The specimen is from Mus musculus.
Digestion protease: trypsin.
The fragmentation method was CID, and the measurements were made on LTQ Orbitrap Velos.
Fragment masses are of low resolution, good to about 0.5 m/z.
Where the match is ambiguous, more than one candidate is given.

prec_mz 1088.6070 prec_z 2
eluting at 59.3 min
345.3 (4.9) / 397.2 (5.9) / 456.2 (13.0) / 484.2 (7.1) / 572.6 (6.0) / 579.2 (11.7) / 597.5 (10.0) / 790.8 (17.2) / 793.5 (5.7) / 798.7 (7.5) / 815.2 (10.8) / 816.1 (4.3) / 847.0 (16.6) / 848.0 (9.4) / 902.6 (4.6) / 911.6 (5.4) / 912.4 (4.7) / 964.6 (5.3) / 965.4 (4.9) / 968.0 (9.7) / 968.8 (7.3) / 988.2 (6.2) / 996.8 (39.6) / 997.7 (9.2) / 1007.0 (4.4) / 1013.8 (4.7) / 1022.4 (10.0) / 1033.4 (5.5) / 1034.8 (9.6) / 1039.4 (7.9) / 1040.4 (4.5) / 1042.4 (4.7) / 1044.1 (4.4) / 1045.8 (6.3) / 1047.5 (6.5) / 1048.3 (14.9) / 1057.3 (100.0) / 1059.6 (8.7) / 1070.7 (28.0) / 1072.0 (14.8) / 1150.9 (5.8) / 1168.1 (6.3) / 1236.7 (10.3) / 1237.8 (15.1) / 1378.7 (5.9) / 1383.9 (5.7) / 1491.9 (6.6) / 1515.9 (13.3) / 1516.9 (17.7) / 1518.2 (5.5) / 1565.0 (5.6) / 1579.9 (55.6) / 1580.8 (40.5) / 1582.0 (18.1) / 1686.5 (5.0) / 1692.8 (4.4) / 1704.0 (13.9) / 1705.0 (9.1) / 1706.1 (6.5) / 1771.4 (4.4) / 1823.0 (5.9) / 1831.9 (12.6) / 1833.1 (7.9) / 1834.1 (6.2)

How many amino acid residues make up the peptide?
Length: 20 residues.

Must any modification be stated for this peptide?
Yes. Mods: oxidation on M9.

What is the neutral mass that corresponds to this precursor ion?
The neutral mass is 2175.199 Da, from (m/z − 1.00728) × 2.

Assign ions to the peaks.
y3 +PTK = 345.3; y7 = 798.7; y8 +I = 911.6; y11 +SHT = 1236.7; y12 +M[+15.9949] = 1383.9; y14 +PV = 1579.9; y14²⁺ = 790.8; y15 +L = 1692.8; y15²⁺ = 847.0; y17²⁺ +LE = 968.0; y18²⁺ +G = 996.8; b5 = 484.2; b6 +L = 597.5; b8 +PV = 793.5; b13 = 1378.7; b14 +L = 1491.9; b16 +LV = 1704.0; b17 +Q = 1831.9; y16-H2O²⁺ = 902.6; b6-H2O = 579.2; a5 or y4-NH3 = 456.2; y14 isotope = 1580.8; b16 isotope = 1705.0

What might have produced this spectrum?
#1 SPGLELPVM[+15.9949]SHTILLVQPTK - 98%

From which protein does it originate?
Enhancer of rudimentary homolog (Erh, G3UW85), residues 12 to 31.

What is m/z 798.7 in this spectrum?
Peak m/z 798.7 -> y7: the last 7 residues (LLVQPTK), charge 1+.

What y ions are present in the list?
y3, y7, y8, y11, y12, y14, y15, y17 and y18.

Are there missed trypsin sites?
Zero missed sites.